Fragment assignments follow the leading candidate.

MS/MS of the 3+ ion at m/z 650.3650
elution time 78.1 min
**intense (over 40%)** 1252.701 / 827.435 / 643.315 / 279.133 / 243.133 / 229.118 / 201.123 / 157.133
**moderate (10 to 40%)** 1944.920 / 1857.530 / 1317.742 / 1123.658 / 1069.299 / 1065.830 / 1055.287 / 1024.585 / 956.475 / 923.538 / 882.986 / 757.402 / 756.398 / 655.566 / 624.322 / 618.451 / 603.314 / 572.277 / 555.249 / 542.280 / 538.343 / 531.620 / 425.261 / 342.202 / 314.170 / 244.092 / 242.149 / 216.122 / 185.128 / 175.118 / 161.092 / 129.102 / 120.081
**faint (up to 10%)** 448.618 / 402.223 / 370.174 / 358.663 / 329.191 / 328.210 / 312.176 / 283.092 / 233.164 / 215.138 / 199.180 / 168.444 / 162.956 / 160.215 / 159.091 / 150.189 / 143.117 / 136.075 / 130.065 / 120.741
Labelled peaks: 175.118 = y1; 312.176 = y2; 425.261 = y3; 538.343 = y4; 923.538 = y8; 1024.585 = y9; 1123.658 = y10; 1252.701 = y11; 882.986 = y16(2+); 185.128 = b2; 242.149 = b3; 157.133 = a2; 342.202 = internal IEV
Proposed peptide: AIGVDQIEVTTNGLLLHR
Confidence in the match: 99%
Also possible: none found
Mods: none
Theoretical neutral mass: 1948.0742 Da
Share of listed intensity explained: 30%
Organism: Candidatus Thiodictyon
Residues the ladder does not order: A1-I2, V4-I7, T11-L14

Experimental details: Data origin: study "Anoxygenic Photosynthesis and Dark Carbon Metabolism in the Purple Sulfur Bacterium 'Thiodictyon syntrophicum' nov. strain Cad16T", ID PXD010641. Sample from Candidatus Thiodictyon syntrophicum str. Cad16. Conditions of this sample: strain: Cad16T; genome: GCA_002813775.1; material: cells from in situ dialysis bag culture; medium: autotrophic Pfennig's medium II; setting: Lake Cadagno chemocline, in situ. Protein digestion was performed with trypsin. Instrument: Q Exactive (fragmentation by HCD).